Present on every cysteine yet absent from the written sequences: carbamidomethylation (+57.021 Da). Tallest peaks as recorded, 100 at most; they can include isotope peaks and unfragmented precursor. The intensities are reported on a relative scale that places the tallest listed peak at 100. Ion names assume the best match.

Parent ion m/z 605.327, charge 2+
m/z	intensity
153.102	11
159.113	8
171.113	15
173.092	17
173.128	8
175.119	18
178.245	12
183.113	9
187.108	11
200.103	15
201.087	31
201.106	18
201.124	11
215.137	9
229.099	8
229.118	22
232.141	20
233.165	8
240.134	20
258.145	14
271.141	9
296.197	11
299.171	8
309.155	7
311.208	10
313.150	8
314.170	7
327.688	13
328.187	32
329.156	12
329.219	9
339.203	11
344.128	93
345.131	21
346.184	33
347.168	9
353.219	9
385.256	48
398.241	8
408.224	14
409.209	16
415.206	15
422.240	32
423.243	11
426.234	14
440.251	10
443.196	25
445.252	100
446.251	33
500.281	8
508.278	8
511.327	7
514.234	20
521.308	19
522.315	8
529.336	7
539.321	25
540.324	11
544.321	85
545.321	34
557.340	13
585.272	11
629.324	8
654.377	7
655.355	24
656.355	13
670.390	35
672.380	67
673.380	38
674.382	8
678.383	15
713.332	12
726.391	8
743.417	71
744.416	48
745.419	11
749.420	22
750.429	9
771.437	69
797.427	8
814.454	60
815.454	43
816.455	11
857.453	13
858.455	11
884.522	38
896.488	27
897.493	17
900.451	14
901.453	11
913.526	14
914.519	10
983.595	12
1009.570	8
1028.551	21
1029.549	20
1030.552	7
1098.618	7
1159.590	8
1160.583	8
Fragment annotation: 173.092 = a2, 201.087 = b2, 314.170 = b3, 409.209 = y3, 508.278 = y4, 678.383 = y6, 749.420 = y7, 750.429 = y7 iso1, 896.488 = y8, 897.493 = y8 iso1, 1009.570 = y9
Candidate peptides:
  AEIFAGLVFDK	probable, 90%
Theoretical neutral mass: 1208.6441 Da | Share of listed intensity explained: 9% | Stretches of unproven order: A1-E2, G6-L7, F9-K11
Apparently also in the isolation window: LGSVSIPMDVAAQVVNGR, 3+, precursor 604.99. Ions: 171.113 = b2, 175.119 = y1, 232.141 = y2, 258.145 = b3, 346.184 = y3, 445.252 = y4, 544.321 = y5, 672.380 = y6, 743.417 = y7, 814.454 = y8, 900.451 = b9, 913.526 = y9, 1028.551 = y10, 1159.590 = y11

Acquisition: The sample was obtained from Moorella thermoacetica ATCC 39073. Sample details: strain: ATCC 39073. Proteins were proteolysed with trypsin. Fragmentation: HCD; instrument: Orbitrap Fusion Lumos.